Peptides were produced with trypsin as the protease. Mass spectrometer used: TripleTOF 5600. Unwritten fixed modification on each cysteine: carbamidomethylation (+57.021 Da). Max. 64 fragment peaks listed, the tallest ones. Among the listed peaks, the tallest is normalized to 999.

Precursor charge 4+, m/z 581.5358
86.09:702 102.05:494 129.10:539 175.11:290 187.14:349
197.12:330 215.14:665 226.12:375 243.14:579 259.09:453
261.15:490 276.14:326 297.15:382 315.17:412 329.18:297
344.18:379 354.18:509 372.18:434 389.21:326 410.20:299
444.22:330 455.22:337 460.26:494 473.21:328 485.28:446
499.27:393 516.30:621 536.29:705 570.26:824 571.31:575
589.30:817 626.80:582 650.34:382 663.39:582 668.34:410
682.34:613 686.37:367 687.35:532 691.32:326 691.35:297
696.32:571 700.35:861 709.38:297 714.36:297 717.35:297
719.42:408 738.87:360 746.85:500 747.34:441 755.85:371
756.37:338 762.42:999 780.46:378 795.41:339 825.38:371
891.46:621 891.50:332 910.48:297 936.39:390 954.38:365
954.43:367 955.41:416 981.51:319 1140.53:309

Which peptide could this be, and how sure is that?
VQTLEELEELGKEECFQNK
Certainty: almost certain, 99%

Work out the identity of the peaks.
261.15: y2, 315.17: int(GKE), 329.18: b3, 372.18: y3-NH3, 389.21: y3, 536.29: y4, 570.26: y9++, 571.31: b5, 626.80: y10++, 682.34: b6-H2O, 691.32: y11++, 696.32: y5, 700.35: b6, 746.85: y12-H2O++, 747.34: y12-NH3++, 755.85: y12++, 795.41: b7-H2O, 936.39: y7-H2O, 954.38: y7

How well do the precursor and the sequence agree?
The theoretical m/z is 581.5335, which gives an error of +3.9 ppm.

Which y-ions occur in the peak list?
y2, y3, y4, y5, y7, y9, y10, y11 and y12.

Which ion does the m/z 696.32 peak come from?
The ion y5 accounts for m/z 696.32: the last 5 residues (CFQNK), charge 1+.

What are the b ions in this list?
b3, b5 and b6.